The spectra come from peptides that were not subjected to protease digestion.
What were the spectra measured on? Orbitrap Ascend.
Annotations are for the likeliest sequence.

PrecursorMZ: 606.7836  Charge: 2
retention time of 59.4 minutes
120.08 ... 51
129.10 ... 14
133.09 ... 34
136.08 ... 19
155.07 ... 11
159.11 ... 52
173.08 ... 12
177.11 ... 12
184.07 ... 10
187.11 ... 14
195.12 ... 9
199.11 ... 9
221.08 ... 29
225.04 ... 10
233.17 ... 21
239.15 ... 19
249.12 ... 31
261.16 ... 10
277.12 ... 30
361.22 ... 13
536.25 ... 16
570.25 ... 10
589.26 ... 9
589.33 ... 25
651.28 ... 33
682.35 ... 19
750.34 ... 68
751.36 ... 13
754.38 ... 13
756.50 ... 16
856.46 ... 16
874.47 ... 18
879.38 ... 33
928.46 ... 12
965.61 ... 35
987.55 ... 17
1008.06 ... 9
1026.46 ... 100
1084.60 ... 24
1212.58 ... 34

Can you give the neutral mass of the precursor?
1211.553 Da [(m/z − 1.00728) × 2].

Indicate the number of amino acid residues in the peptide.
Residues: 11.

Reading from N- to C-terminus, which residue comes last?
That is lysine (K).

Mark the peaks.
120.08 is Imm-F | 129.10 is y1-H2O | 159.11 is a2 | 187.11 is b2 | 536.25 is y5 | 651.28 is y6 | 750.34 is y7 | 879.38 is y8 | 1026.46 is y9

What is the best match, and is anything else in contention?
SVFEVDGNMSK, 99%

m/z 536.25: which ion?
m/z 536.25 is assigned as y5, that is, the last 5 residues (GNMSK), charge 1+.